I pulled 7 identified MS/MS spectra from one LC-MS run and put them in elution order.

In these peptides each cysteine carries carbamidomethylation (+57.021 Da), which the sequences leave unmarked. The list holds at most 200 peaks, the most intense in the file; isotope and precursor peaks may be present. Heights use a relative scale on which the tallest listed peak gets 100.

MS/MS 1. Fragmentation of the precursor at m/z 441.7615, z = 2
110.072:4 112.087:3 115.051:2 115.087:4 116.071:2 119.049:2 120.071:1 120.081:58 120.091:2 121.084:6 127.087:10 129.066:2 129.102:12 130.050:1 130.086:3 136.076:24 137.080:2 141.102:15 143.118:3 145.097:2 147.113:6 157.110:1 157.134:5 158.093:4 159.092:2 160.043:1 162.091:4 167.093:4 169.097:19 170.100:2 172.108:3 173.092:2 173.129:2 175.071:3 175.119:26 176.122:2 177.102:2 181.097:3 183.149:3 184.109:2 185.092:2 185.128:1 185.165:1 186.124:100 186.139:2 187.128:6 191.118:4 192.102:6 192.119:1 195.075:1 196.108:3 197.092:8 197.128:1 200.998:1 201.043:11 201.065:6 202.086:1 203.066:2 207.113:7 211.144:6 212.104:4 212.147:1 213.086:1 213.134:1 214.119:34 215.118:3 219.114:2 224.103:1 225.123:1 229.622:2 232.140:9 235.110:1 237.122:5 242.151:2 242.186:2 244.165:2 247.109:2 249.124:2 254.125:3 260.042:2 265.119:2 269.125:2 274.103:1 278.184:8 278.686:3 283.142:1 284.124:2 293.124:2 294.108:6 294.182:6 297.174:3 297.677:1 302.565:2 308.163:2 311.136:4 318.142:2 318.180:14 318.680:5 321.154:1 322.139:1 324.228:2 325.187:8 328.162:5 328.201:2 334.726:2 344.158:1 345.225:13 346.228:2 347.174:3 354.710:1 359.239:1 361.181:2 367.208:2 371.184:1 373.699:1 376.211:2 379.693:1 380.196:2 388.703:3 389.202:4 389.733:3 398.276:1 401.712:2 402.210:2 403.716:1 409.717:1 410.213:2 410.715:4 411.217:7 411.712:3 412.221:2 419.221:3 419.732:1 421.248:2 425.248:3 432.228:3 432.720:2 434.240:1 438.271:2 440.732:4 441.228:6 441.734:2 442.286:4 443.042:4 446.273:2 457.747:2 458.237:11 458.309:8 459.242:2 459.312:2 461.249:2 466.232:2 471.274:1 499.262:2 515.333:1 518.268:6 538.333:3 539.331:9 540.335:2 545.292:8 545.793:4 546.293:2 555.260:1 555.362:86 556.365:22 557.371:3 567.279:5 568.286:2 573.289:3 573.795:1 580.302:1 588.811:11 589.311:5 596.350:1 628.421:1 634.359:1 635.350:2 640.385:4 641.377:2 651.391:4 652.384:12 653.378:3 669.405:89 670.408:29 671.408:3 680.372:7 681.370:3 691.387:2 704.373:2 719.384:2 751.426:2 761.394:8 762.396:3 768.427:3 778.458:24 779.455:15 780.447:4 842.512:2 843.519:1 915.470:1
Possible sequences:
  NVNPLLGR (99%)
Molecular formula: C38H67N13O11
Termini: one end was not made by the enzyme
Stretches of unproven order: N1-V2
Peaks accounted for: imm. R-NH3 = 112.087, y1-H2O = 157.110, y1-NH3 = 158.093, y1 = 175.119, y1 M+1 = 176.122, internal PL-CO = 183.149, internal NP-CO = 184.109, a2 = 186.124, a2 M+1 = 187.128, b2-H2O = 196.108, b2-NH3 = 197.092, internal PL = 211.144, internal NP = 212.104, internal PL M+1 = 212.147, b2 = 214.119, y2 = 232.140, y5(2+) = 278.184, y5(2+) M+1 = 278.686, b3-NH3 = 311.136, internal PLL = 324.228, internal NPL = 325.187, b3 = 328.162, y3-NH3 = 328.201, y3 = 345.225, y3 M+1 = 346.228, internal NPLL = 438.271, y4 = 458.309, y4 M+1 = 459.312, y5-NH3 = 538.333, y5 = 555.362, y5 M+1 = 556.365, y5 M+2 = 557.371, b6-NH3 = 634.359, y6-NH3 = 652.384, y6 = 669.405, y6 M+1 = 670.408, y6 M+2 = 671.408

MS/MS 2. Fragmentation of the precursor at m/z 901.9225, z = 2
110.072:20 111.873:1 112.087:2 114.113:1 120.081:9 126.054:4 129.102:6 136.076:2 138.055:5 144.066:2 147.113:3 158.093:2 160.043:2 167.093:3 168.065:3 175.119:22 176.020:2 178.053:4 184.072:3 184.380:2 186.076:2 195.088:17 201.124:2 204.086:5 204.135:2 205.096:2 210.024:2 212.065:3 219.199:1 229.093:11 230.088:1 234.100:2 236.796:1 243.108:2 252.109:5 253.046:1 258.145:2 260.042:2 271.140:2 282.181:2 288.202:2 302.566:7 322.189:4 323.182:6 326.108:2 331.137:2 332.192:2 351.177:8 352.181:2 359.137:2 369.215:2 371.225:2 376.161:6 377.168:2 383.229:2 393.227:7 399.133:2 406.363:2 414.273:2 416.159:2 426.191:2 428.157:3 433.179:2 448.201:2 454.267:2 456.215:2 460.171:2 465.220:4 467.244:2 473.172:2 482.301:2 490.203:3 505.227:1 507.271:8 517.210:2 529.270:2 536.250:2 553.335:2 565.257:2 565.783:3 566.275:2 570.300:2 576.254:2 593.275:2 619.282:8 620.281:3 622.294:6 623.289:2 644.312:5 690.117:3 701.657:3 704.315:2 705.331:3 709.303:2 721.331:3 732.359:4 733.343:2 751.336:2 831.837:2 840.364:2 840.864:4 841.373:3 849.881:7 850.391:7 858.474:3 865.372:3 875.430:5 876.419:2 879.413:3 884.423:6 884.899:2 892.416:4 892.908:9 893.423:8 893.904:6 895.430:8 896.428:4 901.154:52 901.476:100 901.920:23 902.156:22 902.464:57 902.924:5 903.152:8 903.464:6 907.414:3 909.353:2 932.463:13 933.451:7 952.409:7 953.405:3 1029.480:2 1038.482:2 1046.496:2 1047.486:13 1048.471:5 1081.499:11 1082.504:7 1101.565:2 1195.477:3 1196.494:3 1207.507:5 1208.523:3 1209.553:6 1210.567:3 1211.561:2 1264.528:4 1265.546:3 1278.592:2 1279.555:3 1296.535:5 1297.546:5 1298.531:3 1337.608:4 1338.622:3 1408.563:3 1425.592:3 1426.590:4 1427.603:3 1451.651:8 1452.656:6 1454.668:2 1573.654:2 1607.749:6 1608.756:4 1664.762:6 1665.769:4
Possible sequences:
  HGGVNQQWYINNTDR selected as M+1 (99%)
Molecular formula: C77H112N26O25
Stretches of unproven order: N12-D14
Peaks accounted for: imm. H = 110.072, imm. R-NH3 = 112.087, imm. Y = 136.076, y1-NH3 = 158.093, a2 = 167.093, y1 = 175.119, b2 = 195.088, b3-H2O = 234.100, b3 = 252.109, internal GVN = 271.140, a4 = 323.182, b4 = 351.177, b4 M+1 = 352.181, b5 = 465.220, y4 = 505.227, b6-NH3 = 576.254, b6 = 593.275, y5 = 619.282, y5 M+1 = 620.281, b7-NH3 = 704.315, b7 = 721.331, y6 = 732.359, a8 = 879.413, precursor-H2O(2+) = 892.416, precursor-NH3(2+) = 892.908, y7 = 895.430, y7 M+1 = 896.428, b8 = 907.414, y8 = 1081.499, y8 M+1 = 1082.504, y9 = 1209.553, y10 = 1337.608, y10 M+1 = 1338.622, y11 = 1451.651, y11 M+1 = 1452.656, y13 = 1607.749, y13 M+1 = 1608.756, y14 = 1664.762, y14 M+1 = 1665.769

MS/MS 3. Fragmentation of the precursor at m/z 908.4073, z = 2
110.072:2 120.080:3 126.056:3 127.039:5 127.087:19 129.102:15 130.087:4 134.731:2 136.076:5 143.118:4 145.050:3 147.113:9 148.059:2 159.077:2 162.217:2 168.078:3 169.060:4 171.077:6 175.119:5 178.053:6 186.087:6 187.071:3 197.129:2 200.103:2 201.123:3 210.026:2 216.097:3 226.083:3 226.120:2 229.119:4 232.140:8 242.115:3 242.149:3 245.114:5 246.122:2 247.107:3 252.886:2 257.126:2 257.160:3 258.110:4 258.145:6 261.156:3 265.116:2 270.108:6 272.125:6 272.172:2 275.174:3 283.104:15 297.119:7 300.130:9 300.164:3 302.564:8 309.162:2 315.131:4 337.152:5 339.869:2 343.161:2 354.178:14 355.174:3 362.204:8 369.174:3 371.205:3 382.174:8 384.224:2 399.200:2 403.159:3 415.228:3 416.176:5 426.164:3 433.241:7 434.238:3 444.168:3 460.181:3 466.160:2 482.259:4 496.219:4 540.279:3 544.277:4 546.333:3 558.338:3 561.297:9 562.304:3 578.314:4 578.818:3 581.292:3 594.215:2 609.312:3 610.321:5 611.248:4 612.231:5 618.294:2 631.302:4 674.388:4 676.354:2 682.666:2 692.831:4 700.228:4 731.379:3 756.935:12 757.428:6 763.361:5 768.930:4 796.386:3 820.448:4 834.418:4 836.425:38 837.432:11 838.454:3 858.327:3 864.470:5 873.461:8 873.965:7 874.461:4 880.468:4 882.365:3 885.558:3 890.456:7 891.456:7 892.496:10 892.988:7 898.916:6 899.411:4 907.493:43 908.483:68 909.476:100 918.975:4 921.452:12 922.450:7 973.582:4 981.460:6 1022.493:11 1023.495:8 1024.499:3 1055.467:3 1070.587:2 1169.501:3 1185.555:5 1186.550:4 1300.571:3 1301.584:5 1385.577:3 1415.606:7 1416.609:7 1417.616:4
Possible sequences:
  QGNVDDYTSCIQASQK selected as M+2 (99%)
Molecular formula: C73H116N22O30S
Stretches of unproven order: Q1-G2
Peaks accounted for: y1-H2O = 129.102, y1-NH3 = 130.087, imm. Y = 136.076, y1 = 147.113, b2-H2O = 168.078, b2-NH3 = 169.060, b2 = 186.087, y2-H2O = 257.160, y2-NH3 = 258.145, y2 = 275.174, b3-NH3 = 283.104, b3 = 300.130, y3 = 362.204, a4 = 371.205, b4-NH3 = 382.174, b4 = 399.200, y4-H2O = 415.228, y4 = 433.241, b5-H2O = 496.219, y5-NH3 = 544.277, y5 = 561.297, y5 M+1 = 562.304, b6-H2O = 611.248, b6-NH3 = 612.231, y6 = 674.388, y7 = 834.418, y8 = 921.452, y8 M+1 = 922.450, y9 = 1022.493, y9 M+1 = 1023.495, y9 M+2 = 1024.499, y10 = 1185.555, y10 M+1 = 1186.550, y11 = 1300.571, y11 M+1 = 1301.584, y12 = 1415.606, y12 M+1 = 1416.609, y12 M+2 = 1417.616

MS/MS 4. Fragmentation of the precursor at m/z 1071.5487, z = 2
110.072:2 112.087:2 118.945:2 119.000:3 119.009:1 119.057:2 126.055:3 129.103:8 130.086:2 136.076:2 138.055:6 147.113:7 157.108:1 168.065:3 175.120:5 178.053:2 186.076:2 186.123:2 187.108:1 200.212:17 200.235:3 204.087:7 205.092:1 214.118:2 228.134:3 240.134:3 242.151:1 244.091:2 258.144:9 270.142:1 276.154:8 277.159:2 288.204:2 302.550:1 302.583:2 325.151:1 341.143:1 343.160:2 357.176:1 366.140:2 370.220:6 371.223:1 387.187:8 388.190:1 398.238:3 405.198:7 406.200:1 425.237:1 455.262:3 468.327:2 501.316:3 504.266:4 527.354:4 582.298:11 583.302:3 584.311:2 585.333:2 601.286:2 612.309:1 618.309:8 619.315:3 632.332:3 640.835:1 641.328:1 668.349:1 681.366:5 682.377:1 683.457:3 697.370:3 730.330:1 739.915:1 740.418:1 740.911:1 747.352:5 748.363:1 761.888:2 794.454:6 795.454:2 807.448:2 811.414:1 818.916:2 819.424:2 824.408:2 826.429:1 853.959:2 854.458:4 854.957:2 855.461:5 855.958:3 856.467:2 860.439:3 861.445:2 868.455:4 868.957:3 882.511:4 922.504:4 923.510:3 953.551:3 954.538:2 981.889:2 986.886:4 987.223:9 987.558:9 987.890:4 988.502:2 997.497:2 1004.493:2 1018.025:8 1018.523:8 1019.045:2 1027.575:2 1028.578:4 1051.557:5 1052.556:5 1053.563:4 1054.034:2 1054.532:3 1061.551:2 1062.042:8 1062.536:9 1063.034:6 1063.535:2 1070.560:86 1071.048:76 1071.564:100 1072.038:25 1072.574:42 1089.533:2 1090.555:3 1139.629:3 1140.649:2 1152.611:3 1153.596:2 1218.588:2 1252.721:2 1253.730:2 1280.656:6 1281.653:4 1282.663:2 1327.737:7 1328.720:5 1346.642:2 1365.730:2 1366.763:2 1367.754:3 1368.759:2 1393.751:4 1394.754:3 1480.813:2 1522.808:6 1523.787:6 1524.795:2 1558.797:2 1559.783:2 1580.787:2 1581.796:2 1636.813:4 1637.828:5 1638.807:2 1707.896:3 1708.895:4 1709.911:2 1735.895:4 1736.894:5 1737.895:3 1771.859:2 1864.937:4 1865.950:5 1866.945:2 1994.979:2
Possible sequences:
  VNRPDVLQETQLENVEEK selected as M+2 (99%)
Molecular formula: C90H150N26O34
Stretches of unproven order: V1-N2, P4-D5
Peaks accounted for: imm. R-NH3 = 112.087, y1-H2O = 129.103, y1-NH3 = 130.086, y1 = 147.113, a2 = 186.123, b2 = 214.118, internal LQ = 242.151, internal EN = 244.091, y2-H2O = 258.144, y2 = 276.154, y2 M+1 = 277.159, internal ENV-H2O = 325.151, internal ENV = 343.160, internal LEN = 357.176, b3 = 370.220, b3 M+1 = 371.223, y3-H2O = 387.187, y3-H2O M+1 = 388.190, y3 = 405.198, y3 M+1 = 406.200, internal PDVL = 425.237, y4 = 504.266, b5 = 582.298, b5 M+1 = 583.302, b5 M+2 = 584.311, y5-NH3 = 601.286, y5 = 618.309, y5 M+1 = 619.315, b11-NH3(2+) = 632.332, b11(2+) = 640.835, b6 = 681.366, b12(2+) = 697.370, y6-NH3 = 730.330, y6 = 747.352, b13(2+) = 761.888, b7 = 794.454, b7 M+1 = 795.454, b14(2+) = 818.916, b14(2+) M+1 = 819.424, y7 = 860.439, y7 M+1 = 861.445, b15(2+) = 868.455, b15(2+) M+1 = 868.957, b8 = 922.504, b8 M+1 = 923.510, y8 = 988.502, b17(2+) = 997.497, b9 = 1051.557, b9 M+1 = 1052.556, b9 M+2 = 1053.563, precursor-H2O(2+) = 1061.551, precursor-NH3(2+) = 1062.042, precursor-NH3(2+) M+1 = 1062.536, precursor-NH3(2+) M+2 = 1063.034, precursor-NH3(2+) M+3 = 1063.535, y9 = 1089.533, b10 = 1152.611, y10 = 1218.588, b11 = 1280.656, b11 M+1 = 1281.653, b11 M+2 = 1282.663, y11 = 1346.642, b12 = 1393.751, b12 M+1 = 1394.754, b13 = 1522.808, y13 = 1558.797, b14 = 1636.813, b14 M+1 = 1637.828, a15 = 1707.896, a15 M+1 = 1708.895, a15 M+2 = 1709.911, b15 = 1735.895, b15 M+1 = 1736.894, b15 M+2 = 1737.895, b16 = 1864.937, b16 M+1 = 1865.950, b16 M+2 = 1866.945

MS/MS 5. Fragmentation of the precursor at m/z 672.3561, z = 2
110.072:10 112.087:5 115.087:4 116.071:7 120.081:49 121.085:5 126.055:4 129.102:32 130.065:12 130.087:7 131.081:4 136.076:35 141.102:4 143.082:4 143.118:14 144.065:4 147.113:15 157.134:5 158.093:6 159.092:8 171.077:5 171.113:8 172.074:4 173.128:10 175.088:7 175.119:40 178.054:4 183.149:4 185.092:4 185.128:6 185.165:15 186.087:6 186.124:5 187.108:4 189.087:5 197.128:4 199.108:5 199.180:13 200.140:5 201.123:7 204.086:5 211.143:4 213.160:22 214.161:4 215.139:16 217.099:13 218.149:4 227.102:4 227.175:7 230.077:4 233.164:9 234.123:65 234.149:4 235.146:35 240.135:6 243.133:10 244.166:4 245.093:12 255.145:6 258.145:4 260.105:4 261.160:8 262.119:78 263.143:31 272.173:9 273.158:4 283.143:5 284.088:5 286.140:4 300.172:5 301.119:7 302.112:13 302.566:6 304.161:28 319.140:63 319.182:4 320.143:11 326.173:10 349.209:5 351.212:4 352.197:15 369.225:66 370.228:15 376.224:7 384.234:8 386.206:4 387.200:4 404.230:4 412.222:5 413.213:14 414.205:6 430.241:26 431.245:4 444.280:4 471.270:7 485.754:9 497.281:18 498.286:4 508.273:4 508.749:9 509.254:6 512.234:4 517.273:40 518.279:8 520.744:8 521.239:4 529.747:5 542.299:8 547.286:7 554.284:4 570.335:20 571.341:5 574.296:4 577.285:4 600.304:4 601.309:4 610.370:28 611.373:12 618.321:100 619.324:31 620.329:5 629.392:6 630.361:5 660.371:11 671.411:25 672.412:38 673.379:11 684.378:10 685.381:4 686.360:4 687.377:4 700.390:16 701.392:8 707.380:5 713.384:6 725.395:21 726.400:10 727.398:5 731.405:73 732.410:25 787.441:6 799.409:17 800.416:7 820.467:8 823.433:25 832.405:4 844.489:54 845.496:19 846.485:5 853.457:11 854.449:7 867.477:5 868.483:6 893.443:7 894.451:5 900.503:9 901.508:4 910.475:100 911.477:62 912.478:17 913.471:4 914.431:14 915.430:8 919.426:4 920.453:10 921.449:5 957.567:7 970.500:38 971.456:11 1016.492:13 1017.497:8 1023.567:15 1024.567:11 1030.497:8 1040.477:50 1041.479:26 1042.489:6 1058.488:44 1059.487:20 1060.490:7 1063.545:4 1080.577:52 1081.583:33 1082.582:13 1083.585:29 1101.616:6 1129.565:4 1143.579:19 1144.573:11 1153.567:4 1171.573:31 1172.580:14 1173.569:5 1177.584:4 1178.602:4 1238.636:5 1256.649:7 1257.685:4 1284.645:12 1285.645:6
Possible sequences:
  NFGIGQDIQPPR selected as M+2 (90%)
Molecular formula: C59H92N18O18
Stretches of unproven order: N1-F2
Peaks accounted for: imm. R-NH3 = 112.087, imm. F = 120.081, imm. F M+1 = 121.085, y1-NH3 = 158.093, y1 = 175.119, a2 = 234.123, b2-NH3 = 245.093, y2-NH3 = 255.145, b2 = 262.119, y2 = 272.173, b3-NH3 = 302.112, b3 = 319.140, b3 M+1 = 320.143, y3-H2O = 351.212, y3-NH3 = 352.197, y3 = 369.225, y3 M+1 = 370.228, y4 = 497.281, y4 M+1 = 498.286, y5 = 610.370, y5 M+1 = 611.373, y6-H2O = 707.380, y6 = 725.395, y6 M+1 = 726.400, y6 M+2 = 727.398, y7 = 853.457, y8-NH3 = 893.443, y8-NH3 M+1 = 894.451, y8 = 910.475, y8 M+1 = 911.477, y8 M+2 = 912.478, y9 = 1023.567, y9 M+1 = 1024.567, y10-NH3 = 1063.545, y10 = 1080.577, y10 M+1 = 1081.583, y10 M+2 = 1082.582

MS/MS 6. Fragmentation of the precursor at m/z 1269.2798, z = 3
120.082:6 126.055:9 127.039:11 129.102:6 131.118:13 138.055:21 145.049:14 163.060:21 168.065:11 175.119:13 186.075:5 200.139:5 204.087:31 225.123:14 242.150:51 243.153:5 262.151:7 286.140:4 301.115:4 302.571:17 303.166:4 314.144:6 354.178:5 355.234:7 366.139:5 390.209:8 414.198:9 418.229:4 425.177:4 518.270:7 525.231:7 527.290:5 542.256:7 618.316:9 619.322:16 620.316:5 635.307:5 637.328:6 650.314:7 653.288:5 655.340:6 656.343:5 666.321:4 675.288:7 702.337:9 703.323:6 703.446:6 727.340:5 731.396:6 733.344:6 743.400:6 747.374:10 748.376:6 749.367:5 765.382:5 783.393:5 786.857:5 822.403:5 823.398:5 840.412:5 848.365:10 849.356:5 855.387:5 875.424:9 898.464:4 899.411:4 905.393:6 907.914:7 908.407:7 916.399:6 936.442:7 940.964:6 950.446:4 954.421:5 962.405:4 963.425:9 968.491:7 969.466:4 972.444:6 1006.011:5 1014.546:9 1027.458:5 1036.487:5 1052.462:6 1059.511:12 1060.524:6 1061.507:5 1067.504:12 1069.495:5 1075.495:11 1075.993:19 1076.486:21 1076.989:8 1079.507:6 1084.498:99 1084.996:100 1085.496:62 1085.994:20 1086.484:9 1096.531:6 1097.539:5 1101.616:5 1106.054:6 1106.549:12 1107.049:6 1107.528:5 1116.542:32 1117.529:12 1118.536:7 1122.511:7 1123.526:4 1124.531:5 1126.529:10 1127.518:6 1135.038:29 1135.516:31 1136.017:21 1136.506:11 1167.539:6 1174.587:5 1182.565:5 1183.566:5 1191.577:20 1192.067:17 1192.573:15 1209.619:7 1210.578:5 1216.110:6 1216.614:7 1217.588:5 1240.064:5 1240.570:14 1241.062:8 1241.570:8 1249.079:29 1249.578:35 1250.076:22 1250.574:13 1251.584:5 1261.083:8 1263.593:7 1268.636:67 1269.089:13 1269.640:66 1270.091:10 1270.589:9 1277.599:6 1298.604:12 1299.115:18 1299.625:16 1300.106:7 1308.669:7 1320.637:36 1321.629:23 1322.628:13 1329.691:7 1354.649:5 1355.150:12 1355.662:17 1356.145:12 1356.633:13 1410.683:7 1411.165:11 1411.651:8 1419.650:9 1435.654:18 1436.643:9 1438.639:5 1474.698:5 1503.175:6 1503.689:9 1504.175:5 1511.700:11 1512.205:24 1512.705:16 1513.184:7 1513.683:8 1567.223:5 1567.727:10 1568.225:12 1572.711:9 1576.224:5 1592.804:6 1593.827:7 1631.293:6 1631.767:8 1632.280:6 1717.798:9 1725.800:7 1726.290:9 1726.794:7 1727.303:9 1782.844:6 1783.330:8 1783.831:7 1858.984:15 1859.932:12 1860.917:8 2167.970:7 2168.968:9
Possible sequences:
  LQIGDQQGQQLVDLTPQQNQHDGFGPSQQTQQSR selected as M+1 (99%)
Molecular formula: C158H250N52O58
Stretches of unproven order: L1-Q2, G4-D5, P16-Q18, N19-Q20, P26-S27
Peaks accounted for: imm. F = 120.082, y1 = 175.119, b2-NH3 = 225.123, b2 = 242.150, b2 M+1 = 243.153, y2 = 262.151, internal IGD = 286.140, internal GDQ = 301.115, internal QQG = 314.144, internal PQQ = 354.178, b3 = 355.234, y3 = 390.209, internal QIGD = 414.198, y4 = 518.270, b5 = 527.290, internal PSQQT = 542.256, y5 = 619.322, b6-H2O = 637.328, b6 = 655.340, b6 M+1 = 656.343, y6 = 747.374, y6 M+1 = 748.376, b7-H2O = 765.382, b7 = 783.393, y14(2+) = 786.857, b8-H2O = 822.403, b8-NH3 = 823.398, b8 = 840.412, y7 = 875.424, y16-NH3(2+) = 899.411, y16(2+) = 907.914, y17-NH3(2+) = 963.425, b9 = 968.491, y18-NH3(2+) = 1027.458, y9 = 1059.511, y9 M+1 = 1060.524, y19-H2O(2+) = 1075.495, y19-NH3(2+) = 1075.993, y19-NH3(2+) M+1 = 1076.486, y19-NH3(2+) M+2 = 1076.989, b10-NH3 = 1079.507, y19(2+) = 1084.498, y19(2+) M+1 = 1084.996, y19(2+) M+2 = 1085.496, y19(2+) M+3 = 1085.994, b10 = 1096.531, b10 M+1 = 1097.539, y10 = 1116.542, y20-NH3(2+) = 1126.529, y20(2+) = 1135.038, y21-H2O(2+) = 1182.565, y21(2+) = 1191.577, b11 = 1209.619, y22-H2O(2+) = 1240.064, y22-NH3(2+) = 1240.570, y22-NH3(2+) M+1 = 1241.062, y22-NH3(2+) M+2 = 1241.570, y22(2+) = 1249.079, y22(2+) M+1 = 1249.578, y22(2+) M+2 = 1250.076, y22(2+) M+3 = 1250.574, y11 = 1263.593, y23(2+) = 1298.604, y23(2+) M+1 = 1299.115, y23(2+) M+2 = 1299.625, b12 = 1308.669, y12 = 1320.637, y12 M+1 = 1321.629, y12 M+2 = 1322.628, y24(2+) = 1355.150, y24(2+) M+1 = 1355.662, y25-NH3(2+) = 1410.683, y13 = 1435.654, y26-NH3(2+) = 1474.698, y27(2+) = 1511.700, y27(2+) M+1 = 1512.205, y27(2+) M+2 = 1512.705, y28-NH3(2+) = 1567.223, y28-NH3(2+) M+1 = 1567.727, y28-NH3(2+) M+2 = 1568.225, y14 = 1572.711, y29-NH3(2+) = 1631.293, y31(2+) = 1725.800, y31(2+) M+1 = 1726.290, y31(2+) M+2 = 1726.794, y31(2+) M+3 = 1727.303, y19 = 2167.970, y19 M+1 = 2168.968

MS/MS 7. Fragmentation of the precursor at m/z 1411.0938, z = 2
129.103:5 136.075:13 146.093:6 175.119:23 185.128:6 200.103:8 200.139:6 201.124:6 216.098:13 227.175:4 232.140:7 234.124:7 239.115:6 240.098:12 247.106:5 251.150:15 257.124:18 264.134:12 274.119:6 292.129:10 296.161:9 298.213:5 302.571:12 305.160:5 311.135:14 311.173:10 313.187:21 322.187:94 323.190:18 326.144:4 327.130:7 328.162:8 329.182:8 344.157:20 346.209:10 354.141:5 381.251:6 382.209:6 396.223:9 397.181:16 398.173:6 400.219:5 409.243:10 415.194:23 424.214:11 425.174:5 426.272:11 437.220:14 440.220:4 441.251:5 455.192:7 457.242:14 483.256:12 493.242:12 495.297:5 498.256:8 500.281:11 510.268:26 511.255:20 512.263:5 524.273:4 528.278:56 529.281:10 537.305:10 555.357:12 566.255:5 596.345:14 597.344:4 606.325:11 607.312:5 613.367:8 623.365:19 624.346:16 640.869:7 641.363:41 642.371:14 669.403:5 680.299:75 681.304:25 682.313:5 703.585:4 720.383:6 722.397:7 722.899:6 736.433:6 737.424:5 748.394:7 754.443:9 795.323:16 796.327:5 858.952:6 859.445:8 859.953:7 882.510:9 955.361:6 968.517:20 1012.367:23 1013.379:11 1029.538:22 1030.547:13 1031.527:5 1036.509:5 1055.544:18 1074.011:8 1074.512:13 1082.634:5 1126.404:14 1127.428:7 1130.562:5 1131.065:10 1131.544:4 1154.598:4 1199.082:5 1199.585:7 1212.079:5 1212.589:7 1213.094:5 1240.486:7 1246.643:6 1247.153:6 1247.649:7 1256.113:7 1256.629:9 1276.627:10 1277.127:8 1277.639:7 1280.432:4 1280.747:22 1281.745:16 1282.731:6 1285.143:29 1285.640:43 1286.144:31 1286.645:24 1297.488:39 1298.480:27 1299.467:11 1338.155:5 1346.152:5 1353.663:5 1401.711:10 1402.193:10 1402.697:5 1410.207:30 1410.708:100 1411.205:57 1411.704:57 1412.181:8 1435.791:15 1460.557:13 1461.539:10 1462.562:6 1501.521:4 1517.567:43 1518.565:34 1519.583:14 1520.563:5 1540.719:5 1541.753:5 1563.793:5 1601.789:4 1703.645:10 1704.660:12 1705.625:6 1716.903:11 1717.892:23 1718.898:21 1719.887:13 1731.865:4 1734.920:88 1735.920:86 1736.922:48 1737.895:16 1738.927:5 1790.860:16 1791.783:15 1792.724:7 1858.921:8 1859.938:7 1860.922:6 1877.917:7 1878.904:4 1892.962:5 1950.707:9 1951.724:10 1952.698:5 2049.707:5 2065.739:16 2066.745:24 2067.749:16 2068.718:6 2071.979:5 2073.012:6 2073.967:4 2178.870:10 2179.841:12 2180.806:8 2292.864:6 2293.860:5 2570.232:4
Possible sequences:
  LSQQALIDCSWGYGNNGCDGGEDFR selected as M+2 (99%)
Molecular formula: C117H171N35O43S2
Stretches of unproven order: L1-S2, C9-S10
Peaks accounted for: imm. Y = 136.075, y1 = 175.119, internal AL = 185.128, internal QA = 200.103, b2 = 201.124, internal SQ = 216.098, internal LI = 227.175, internal QQ = 257.124, internal SW = 274.119, internal ALI = 298.213, y2-NH3 = 305.160, b3-H2O = 311.173, internal QAL = 313.187, y2 = 322.187, y2 M+1 = 323.190, internal SQQ-H2O = 326.144, internal QQA = 328.162, b3 = 329.182, internal SQQ = 344.157, internal SQQA = 415.194, internal QALI = 426.272, y3 = 437.220, b4-NH3 = 440.220, b4 = 457.242, a5 = 500.281, b5-H2O = 510.268, b5-NH3 = 511.255, b5-NH3 M+1 = 512.263, b5 = 528.278, b5 M+1 = 529.281, y4 = 566.255, a6 = 613.367, b6-NH3 = 624.346, b6 = 641.363, b6 M+1 = 642.371, y6 = 680.299, y6 M+1 = 681.304, y6 M+2 = 682.313, b7-H2O = 736.433, b7-NH3 = 737.424, b7 = 754.443, y7 = 795.323, y7 M+1 = 796.327, y8 = 955.361, y9 = 1012.367, y9 M+1 = 1013.379, y10 = 1126.404, y11 = 1240.486, y12 = 1297.488, y12 M+1 = 1298.480, y13 = 1460.557, y14 = 1517.567, y14 M+1 = 1518.565, y15 = 1703.645, y15 M+1 = 1704.660, y17 = 1950.707, y17 M+1 = 1951.724, y18 = 2065.739, y18 M+1 = 2066.745, y18 M+2 = 2067.749, b20-H2O = 2178.870, b20-NH3 = 2179.841

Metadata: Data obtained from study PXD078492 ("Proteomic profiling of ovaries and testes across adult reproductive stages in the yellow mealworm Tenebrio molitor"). The origin of the sample is Tenebrio molitor. The study profiles the proteomes of adult yellow mealworm gonads to follow reproductive ageing. Ovaries and testes were taken from one eclosion cohort at 1, 20 and 50 days after eclosion: newly emerged adults, peak oviposition and post-peak. Experimental condition: material: ovary; time: 1 days post-eclosion. Proteins were subjected to digestion with trypsin. Recorded with HCD fragmentation (instrument: Q Exactive HF).